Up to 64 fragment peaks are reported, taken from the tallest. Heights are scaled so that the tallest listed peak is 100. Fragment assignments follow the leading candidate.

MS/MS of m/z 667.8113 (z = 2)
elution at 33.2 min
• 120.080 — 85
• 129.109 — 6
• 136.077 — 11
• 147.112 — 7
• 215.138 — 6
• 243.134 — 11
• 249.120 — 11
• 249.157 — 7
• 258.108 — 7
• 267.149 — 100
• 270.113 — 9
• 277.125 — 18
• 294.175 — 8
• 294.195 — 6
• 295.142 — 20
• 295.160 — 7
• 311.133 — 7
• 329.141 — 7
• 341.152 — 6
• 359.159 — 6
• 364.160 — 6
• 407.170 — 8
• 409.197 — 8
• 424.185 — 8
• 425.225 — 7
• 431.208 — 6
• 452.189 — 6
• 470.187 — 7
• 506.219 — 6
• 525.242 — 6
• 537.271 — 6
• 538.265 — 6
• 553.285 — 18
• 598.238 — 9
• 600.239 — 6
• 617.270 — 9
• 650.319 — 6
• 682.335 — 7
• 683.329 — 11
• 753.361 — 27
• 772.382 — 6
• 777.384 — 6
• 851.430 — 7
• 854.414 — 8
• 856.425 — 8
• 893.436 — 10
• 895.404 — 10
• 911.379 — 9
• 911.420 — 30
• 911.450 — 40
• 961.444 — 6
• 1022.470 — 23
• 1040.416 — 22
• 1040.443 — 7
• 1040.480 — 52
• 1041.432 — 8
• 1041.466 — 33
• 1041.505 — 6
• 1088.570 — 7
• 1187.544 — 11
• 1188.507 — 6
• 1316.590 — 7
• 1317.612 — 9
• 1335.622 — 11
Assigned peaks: 147.112: y1 +K, 294.175: y2 +F, 425.225: y3 +M, 553.285: y4 +Q, 682.335: y5 +E, 753.361: y6 +A, 854.414: y7 +T, 911.420: y8 +G, 1040.480: y9 +E, 1187.544: y10 +F, 295.142: b2 +FF, 424.185: b3 +E, 1041.432: b9, 1188.507: b10 +F, 893.436: y8-18, 1022.470: y9-18, 267.149: a2, 258.108: int. EQ, 359.159: int. EGTA, 120.080: immonium F
Assignment: FFEGTAEQMFK [confident, 99%]
Formula: C62H87N13O18S
Matched intensity: 52%
Backbone bonds with an ion: 10 of 10
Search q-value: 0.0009
Source protein: hydroxyacylglutathione hydrolase (MS3_00003226, A0A094ZTU2)
Location: 150-160
Measured neutral mass: 1333.608 Da

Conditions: Sample organism: Schistosoma haematobium. First in-depth proteomic characterisation of Schistosoma haematobium extracts that interact with the host: adult excretory/secretory products, adult tegument, egg excretory/secretory products and soluble egg antigens. Adult ES, tegument and egg ES were fractionated by OFFGEL electrophoresis into 24 fractions per replicate, while soluble egg antigen samples were digested in solution; numbers of replicates differ between extracts. Conditions of this sample: strain: Egyptian strain. Proteolysis was carried out with trypsin. Spectrometer: TripleTOF 5600.